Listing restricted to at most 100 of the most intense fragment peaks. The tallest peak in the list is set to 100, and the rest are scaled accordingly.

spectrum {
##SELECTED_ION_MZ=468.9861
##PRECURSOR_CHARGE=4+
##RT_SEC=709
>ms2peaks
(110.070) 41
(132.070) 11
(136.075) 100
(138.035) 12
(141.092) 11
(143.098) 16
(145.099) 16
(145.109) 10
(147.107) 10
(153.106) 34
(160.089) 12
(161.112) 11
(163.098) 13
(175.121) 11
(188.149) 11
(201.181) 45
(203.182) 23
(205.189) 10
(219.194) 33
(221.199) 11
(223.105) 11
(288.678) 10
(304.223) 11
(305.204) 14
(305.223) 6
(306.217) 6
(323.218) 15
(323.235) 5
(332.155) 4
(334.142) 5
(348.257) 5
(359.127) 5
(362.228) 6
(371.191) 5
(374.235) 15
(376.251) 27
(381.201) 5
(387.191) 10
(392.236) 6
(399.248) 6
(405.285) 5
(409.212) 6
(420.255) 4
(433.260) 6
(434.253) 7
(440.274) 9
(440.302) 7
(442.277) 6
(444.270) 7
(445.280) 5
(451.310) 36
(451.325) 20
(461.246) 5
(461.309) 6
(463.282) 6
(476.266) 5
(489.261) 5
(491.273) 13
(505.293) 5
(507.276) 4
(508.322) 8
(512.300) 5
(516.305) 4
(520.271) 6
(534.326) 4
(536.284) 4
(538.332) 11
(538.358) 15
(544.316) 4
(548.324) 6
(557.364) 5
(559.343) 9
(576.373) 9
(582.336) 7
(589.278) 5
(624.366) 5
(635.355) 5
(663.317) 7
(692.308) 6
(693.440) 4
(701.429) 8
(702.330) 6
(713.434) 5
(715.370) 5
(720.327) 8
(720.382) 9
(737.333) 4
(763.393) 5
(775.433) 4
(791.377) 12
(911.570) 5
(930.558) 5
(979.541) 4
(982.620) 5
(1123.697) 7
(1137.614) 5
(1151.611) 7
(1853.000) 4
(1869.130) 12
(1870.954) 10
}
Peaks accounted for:
136.08: Y immonium
348.26: a1
376.25: b1
451.33: y1
463.28: a2
476.27: y5^2
491.27: b2
538.36: y2
663.32: b4
702.33: b5-H2O
763.39: a6
791.38: b6
ID: [iTRAQ8plex]-AN[Deamidated]GDGAMSYYSK[iTRAQ8plex]
How sure: 0.70

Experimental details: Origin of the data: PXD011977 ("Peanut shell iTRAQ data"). Organism: Arachis hypogaea. Conditions of this sample: run type: fraction series; material: shell; extract: high-pH reversed-phase peptide fraction; itraq channels: mixed treatment conditions. Proteins were proteolysed with trypsin. The data come from TripleTOF 5600.